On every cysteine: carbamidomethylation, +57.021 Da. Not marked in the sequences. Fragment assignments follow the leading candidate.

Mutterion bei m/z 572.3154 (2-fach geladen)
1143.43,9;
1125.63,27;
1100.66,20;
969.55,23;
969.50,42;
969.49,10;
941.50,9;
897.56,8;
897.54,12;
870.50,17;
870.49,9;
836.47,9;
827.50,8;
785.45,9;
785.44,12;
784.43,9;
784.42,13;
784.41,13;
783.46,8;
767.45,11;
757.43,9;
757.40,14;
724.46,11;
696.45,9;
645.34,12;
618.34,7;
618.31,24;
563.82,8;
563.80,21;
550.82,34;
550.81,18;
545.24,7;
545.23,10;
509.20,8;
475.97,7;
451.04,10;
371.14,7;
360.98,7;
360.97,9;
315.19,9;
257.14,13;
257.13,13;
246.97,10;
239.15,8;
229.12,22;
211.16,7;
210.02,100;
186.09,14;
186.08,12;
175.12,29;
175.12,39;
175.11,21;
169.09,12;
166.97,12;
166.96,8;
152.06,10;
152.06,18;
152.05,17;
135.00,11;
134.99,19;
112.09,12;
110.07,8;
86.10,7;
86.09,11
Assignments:
y1 175.12
y6 618.31
b2 186.09
b3 257.13
b8 767.45
b10 969.50
y7-17 757.40
y8-17 870.49
y9-17 941.50
b9-18 836.47
precursor-17^2+ 563.80
imm. L/I 86.09
Best candidate: (+43.01)-AAALRGALSDR
Confidence: likely

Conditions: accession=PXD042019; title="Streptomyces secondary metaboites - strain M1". Sampled organism(s): Streptomyces globisporus. Protease used: trypsin. What were the spectra measured on? TripleTOF 5600.